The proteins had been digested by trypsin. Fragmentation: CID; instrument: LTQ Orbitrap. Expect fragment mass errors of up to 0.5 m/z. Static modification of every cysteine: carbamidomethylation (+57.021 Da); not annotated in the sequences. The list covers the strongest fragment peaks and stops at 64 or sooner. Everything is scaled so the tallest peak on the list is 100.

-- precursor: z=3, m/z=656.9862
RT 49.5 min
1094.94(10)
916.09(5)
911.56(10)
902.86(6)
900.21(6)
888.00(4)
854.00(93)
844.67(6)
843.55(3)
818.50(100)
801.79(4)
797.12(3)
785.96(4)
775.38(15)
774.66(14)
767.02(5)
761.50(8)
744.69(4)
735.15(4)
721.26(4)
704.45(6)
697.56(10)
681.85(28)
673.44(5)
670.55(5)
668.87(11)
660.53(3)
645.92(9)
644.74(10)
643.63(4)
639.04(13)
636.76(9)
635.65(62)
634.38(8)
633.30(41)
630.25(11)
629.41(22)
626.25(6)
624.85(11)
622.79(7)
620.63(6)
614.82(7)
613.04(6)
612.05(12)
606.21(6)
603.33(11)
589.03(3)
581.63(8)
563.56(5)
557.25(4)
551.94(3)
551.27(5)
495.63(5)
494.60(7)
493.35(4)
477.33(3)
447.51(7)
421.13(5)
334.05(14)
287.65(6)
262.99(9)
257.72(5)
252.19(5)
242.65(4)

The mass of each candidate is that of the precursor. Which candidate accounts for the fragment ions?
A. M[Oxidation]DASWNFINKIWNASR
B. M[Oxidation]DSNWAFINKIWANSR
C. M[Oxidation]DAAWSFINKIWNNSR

Option: A; peptide: M[Oxidation]DASWNFINKIWNASR. Number of matched b and y ions: 17 for A, 14 for B and 7 for C.

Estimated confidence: 99%
Fragment matches: 262.99 = b2 | 334.05 = b3 | 421.13 = b4 | 551.27 = y9 2+ | 603.33 = b10-H2O 2+ | 612.05 = b10 2+ | 624.85 = y10 2+ | 633.30 = y5 | 634.38 = y5 isotope | 668.87 = b11 2+ | 681.85 = y11 2+ | 721.26 = b6 | 775.38 = y12 2+ | 818.50 = y13 2+ | 854.00 = y14 2+ | 911.56 = y15 2+